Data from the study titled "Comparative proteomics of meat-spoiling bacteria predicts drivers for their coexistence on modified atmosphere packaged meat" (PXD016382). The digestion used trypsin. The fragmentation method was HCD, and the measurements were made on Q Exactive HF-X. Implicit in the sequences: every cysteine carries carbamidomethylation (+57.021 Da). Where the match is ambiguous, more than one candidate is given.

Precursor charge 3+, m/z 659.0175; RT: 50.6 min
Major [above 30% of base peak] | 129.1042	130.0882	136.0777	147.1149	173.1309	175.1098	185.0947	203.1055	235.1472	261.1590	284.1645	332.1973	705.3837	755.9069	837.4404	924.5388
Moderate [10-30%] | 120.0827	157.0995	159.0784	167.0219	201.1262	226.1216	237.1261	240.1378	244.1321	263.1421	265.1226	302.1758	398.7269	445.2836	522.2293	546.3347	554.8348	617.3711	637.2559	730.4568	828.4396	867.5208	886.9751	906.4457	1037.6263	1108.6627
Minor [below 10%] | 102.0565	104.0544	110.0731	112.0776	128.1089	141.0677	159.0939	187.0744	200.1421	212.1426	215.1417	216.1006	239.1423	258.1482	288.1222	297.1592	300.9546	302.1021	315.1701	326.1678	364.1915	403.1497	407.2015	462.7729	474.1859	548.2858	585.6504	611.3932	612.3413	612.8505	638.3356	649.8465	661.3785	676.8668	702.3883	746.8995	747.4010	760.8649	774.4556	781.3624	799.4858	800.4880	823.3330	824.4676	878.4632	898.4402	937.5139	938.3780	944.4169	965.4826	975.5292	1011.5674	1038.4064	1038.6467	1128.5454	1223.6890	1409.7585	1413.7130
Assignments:
mz,ion
147.11,y1
261.16,y2
332.20,y3
445.28,y4
546.33,y5
617.37,y6
730.46,y7
867.52,y8
924.54,y9
462.77,y9^2
1037.63,y10
1108.66,y11
554.83,y11^2
1223.69,y12
676.87,y13^2
1409.76,y14
705.38,y14^2
755.91,y15^2
837.44,y16^2
886.98,y17^2
203.11,b2
302.18,b3
129.10,y1-H2O
130.09,y1-NH3
244.13,y2-NH3
315.17,y3-NH3
746.90,y15-H2O^2
747.40,y15-NH3^2
828.44,y16-H2O^2
878.46,y17-NH3^2
185.09,b2-H2O
284.16,b3-H2O
175.11,a2
141.07,TG-H2O internal
159.08,TG internal
173.13,TV-CO internal
187.07,GE internal
201.13,TV internal
215.14,TI internal
235.15,VY-CO internal
237.13,YT-CO internal
263.14,VY internal
265.12,YT internal
288.12,TGE internal
302.10,GED internal
364.19,TVY internal
403.15,TGED internal
102.06,immonium E
110.07,immonium H
136.08,immonium Y
Likeliest peptide: TTVYTGEDALGHLATIANK - 0.99
Formula: C86H139N23O30
Monoisotopic mass: 1974.0058 Da
Protein: Alcohol dehydrogenase (eutG, A0A1D2KHZ6)
Protein positions: 8-26
Order not fixed by the main ion series: none